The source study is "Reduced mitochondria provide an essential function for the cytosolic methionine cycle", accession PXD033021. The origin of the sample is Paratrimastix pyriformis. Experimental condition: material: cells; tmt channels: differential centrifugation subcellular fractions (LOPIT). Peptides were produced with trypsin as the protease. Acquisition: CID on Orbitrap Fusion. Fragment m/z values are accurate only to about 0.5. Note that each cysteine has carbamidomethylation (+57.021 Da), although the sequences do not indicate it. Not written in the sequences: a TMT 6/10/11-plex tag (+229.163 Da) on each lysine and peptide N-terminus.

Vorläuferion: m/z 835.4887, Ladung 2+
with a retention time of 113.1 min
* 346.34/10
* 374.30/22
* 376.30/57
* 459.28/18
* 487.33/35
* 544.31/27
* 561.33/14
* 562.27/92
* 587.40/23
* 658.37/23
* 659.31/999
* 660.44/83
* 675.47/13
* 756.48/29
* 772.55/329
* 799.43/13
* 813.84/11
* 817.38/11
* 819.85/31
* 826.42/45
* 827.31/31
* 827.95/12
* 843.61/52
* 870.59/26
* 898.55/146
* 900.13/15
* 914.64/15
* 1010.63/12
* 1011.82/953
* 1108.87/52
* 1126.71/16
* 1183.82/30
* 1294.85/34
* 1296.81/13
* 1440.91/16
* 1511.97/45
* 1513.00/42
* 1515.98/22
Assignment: GSLGDPAAPLWK
P(correct): 99%
Calculated monoisotopic mass: 1668.9605 Da
Matched intensity: 86%
Cleavages seen: 9 of 11
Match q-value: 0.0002
Protein: Phytoene dehydrogenase (PAPYR_5236, A0ABQ8UIA1)
Location: 162-173
Measured neutral mass: 1668.963 Da
Stretches of unproven order: G1-S2, G4-D5
Fragment matches:
m/z 374.30: b2
m/z 376.30: y1
m/z 487.33: b3
m/z 562.27: y2
m/z 658.37: y3-17
m/z 659.31: b5
m/z 660.44: b5 13C
m/z 675.47: y3
m/z 756.48: b6
m/z 772.55: y4
m/z 843.61: y5
m/z 870.59: a8
m/z 898.55: b8
m/z 1011.82: y7
m/z 1183.82: y9
m/z 1294.85: b11